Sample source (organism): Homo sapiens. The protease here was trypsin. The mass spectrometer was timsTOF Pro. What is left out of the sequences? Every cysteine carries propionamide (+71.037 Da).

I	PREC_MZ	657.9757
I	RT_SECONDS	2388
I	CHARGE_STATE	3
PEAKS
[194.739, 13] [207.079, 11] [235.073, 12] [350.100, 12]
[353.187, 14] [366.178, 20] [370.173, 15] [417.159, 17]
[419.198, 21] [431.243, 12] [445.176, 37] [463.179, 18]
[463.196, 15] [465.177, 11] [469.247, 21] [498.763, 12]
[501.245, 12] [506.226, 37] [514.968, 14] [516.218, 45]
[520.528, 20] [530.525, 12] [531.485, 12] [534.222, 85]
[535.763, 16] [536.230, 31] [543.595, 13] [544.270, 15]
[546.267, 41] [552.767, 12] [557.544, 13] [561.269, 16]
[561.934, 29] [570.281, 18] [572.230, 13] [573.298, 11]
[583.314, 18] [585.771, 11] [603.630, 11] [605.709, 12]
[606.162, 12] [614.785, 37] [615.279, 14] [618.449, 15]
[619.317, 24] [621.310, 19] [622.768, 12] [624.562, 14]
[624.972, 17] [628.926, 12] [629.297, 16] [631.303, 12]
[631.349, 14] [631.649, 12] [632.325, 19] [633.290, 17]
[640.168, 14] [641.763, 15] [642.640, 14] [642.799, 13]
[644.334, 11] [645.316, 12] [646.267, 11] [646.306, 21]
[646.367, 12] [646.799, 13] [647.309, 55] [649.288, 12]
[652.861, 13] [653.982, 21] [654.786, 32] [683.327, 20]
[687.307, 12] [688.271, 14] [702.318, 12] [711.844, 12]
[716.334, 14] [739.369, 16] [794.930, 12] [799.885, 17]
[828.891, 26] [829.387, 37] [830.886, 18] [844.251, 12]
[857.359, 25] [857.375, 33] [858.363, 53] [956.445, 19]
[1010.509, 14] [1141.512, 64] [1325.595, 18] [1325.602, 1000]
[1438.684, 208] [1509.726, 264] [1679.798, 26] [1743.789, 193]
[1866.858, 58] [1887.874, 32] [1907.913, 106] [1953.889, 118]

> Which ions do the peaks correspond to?
- 207.079: SM[Oxidation]-CO internal
- 235.073: SM[Oxidation] internal
- 370.173: PSGQ internal
- 419.198: LSM[Oxidation]A internal
- 431.243: y3
- 445.176: b4-H2O
- 463.179: b4
- 506.226: a5
- 516.218: b5-H2O
- 534.222: b5
- 546.267: y4
- 583.314: b6-CH4SO
- 614.785: y10 2+
- 619.317: a6
- 629.297: b6-H2O
- 647.309: b6
- 654.786: y11-NH3 2+
- 683.327: y5
- 828.891: y14 2+
- 829.387: y14 2+ isotope
- 857.375: y6
- 956.445: y7
- 1141.512: y9
- 1325.602: y11
- 1438.684: y12
- 1509.726: y13
- 1679.798: y15-CH4SO
- 1743.789: y15

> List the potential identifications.
DLSM[Oxidation]ALPSGQVCHDQQR [near certain]

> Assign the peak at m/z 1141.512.
It is y9 at m/z 1141.512: the last 9 residues (GQVCHDQQR), charge 1+.

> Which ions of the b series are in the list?
b4, b5 and b6.